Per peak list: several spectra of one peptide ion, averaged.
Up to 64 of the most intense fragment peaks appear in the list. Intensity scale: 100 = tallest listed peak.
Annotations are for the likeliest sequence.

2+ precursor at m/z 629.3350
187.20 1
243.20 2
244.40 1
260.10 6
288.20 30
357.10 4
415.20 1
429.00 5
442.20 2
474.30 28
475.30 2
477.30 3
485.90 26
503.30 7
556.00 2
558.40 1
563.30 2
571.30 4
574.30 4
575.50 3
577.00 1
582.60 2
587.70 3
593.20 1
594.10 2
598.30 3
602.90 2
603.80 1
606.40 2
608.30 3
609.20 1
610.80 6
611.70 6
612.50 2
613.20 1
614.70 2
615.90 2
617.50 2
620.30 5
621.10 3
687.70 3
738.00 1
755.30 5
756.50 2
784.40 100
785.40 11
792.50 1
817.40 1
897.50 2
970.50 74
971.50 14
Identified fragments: a2 at 260.10, b2 at 288.20, b3 at 474.30, b3 isotope at 475.30, y9++ at 485.90, y5 at 503.30, b4 at 571.30, y6 at 574.30, parent-H2O++ at 620.30, b6 at 755.30, y8 at 784.40, y8 isotope at 785.40, y9 at 970.50, y9 isotope at 971.50
Assignment: TWWPLAPTASK, almost certain, 99%
Mods: none | Chemical formula: C61H88N14O15 | Calculated monoisotopic mass: 1256.6554 Da | Bond coverage: 5 of 10 | Taxon: Schizosaccharomyces pombe | Order not shown by the fragments: T1-W2, P7-K11

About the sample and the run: The sample under study is from Schizosaccharomyces pombe. Fragmentation | CID. The fragment scans are low resolution (about ±0.5 m/z).